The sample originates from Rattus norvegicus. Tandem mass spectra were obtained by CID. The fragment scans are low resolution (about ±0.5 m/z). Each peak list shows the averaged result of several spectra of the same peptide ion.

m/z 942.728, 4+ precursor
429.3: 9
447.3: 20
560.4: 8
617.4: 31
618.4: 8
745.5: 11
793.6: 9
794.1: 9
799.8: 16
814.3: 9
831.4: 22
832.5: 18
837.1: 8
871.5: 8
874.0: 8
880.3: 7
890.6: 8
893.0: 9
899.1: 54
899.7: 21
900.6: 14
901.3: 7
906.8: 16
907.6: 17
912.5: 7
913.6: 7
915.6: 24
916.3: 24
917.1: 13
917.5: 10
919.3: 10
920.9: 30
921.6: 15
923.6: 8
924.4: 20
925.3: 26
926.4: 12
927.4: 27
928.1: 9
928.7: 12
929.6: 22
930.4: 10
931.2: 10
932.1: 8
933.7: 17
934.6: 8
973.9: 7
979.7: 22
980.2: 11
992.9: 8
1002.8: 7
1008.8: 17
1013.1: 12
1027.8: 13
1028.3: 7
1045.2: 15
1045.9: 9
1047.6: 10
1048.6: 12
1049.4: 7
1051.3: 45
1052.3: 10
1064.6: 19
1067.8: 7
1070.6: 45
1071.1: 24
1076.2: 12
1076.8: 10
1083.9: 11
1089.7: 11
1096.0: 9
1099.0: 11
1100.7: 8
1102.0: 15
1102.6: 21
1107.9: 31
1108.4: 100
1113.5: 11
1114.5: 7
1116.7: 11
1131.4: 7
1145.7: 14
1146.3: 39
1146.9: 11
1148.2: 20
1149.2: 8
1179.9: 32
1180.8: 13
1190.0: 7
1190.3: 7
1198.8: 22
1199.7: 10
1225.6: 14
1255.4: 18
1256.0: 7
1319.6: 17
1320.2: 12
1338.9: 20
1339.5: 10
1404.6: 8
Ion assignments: 447.3 = y4, 560.4 = y5, 617.4 = y6, 618.4 = y6 iso1, 745.5 = y7, 899.1 = b28+++, 1048.6 = b22++, 1051.3 = b32+++, 1070.6 = b33+++ or y32-H2O+++, 1107.9 = b34+++, 1131.4 = y11, 1146.3 = b35+++, 1148.2 = b24++, 1179.9 = b36+++, 1198.8 = b25++ or b37+++, 1255.4 = b26++
Matches:
  GLQDAGQGAPAHAGLAELGHMLAQTLQGLESQGINTGR | 0.99
Formula: C158H259N51O54S; Intensity explained: 26%; Taxon: Rattus norvegicus; Residues whose order the peaks leave open: G1-L22, A23-Q24, T25-L26, L29-S31, G37-R38